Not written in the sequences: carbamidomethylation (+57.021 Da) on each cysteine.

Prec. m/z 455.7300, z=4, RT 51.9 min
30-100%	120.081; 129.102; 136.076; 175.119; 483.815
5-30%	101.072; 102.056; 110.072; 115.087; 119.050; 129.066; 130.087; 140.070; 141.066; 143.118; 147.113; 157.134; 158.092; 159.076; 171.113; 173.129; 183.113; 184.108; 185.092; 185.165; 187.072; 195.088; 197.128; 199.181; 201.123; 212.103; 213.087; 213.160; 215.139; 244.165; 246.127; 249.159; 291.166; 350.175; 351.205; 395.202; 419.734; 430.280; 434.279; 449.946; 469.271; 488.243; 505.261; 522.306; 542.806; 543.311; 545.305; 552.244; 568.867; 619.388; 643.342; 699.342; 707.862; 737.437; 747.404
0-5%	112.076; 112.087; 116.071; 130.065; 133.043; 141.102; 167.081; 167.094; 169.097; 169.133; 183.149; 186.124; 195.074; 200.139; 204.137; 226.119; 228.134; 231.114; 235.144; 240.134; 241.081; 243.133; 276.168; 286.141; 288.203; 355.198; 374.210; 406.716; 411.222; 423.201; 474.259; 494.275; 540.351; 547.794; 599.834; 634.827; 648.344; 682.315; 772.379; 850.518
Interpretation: YLEESNFVHRDLAAR
Posterior probability: 90%
Modified residues: none
Elemental formula: C80H122N24O25
Precursor error: -5.7 ppm
Explained intensity: 38%
From protein: Tyrosine-protein kinase SYK (SYK, P43405)
Position in protein: 484-498
Order not shown by the fragments: Y1-L2, L12-A14
Matched peaks: y(1) (175.12); y(4) (430.28); y(5) (545.31); y(6)++ (351.21); y(7)++ (419.73); y(8)++ (469.27); y(9)++ (542.81); y(10)++ (599.83); y(11)++ (643.34); y(12)++ (707.86); y(13)++ (772.38); y(1)-NH3 (158.09); y(7)-NH3++ (411.22); y(11)-NH3++ (634.83); y(12)-NH3++ (699.34); a(2) (249.16); immonium E (102.06); immonium H (110.07); immonium R-NH3 (112.09); immonium F (120.08); immonium Y (136.08); y(9)++ 13C (543.31)

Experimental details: Sample source (organism): Homo sapiens. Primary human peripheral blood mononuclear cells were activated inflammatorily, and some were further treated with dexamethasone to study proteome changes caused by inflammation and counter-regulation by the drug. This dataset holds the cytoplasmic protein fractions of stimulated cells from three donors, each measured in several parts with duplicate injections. Sample details: material: peripheral blood mononuclear cells; treatment: inflammatory stimulation; extract: cytoplasmic protein fraction; method: Q Exactive, shotgun LC-MS/MS. Protein digestion was performed with trypsin. Precursor fragmentation: HCD.